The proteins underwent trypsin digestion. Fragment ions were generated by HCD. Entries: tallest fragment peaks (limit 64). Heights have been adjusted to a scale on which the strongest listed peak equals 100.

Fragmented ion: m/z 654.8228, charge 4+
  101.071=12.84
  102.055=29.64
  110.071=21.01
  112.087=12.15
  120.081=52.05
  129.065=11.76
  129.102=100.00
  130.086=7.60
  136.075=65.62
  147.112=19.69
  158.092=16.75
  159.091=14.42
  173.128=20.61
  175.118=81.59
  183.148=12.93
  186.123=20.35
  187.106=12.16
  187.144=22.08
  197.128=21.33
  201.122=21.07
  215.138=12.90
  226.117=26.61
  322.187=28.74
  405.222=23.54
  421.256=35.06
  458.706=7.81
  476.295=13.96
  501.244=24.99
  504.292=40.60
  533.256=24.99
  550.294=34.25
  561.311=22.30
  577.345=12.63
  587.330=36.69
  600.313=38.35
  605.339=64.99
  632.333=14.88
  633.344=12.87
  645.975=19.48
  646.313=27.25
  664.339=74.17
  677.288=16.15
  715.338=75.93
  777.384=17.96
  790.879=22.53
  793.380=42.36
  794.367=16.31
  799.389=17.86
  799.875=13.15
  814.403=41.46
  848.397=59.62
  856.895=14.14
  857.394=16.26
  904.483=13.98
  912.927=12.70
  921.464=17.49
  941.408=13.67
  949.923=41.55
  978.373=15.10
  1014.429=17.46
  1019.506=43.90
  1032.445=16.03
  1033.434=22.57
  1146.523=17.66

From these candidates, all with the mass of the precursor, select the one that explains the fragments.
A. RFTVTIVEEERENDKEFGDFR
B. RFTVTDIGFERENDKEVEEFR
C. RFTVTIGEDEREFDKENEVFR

Candidate C, RFTVTIGEDEREFDKENEVFR. The number of matched b and y ions is 6 for A, 6 for B and 18 for C.

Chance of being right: 0.99
Labelled peaks: y1 175.118, y5 664.339, b5 605.339, b14++ 848.397, Imm-F 120.081, b9 1019.506, y6 793.380, y15++ 949.923, b4 504.292, b5-H2O 587.330, y3 421.256, y4 550.294, Imm-E 102.055, y2 322.187, y12+++ 533.256, b3 405.222, b13++ 790.879, internal-TI-CO 187.144, internal-TI-H2O 197.128, internal-TV 201.122, internal-TV-CO 173.128, y12++ 799.389, y7 921.464, y1-NH3 158.092, y13++ isotope 857.394, y13++ 856.895, b8 904.483, a4 476.295, y15-NH3++ 941.408, internal-TI 215.138, a5 577.345, Imm-R-NH3 112.087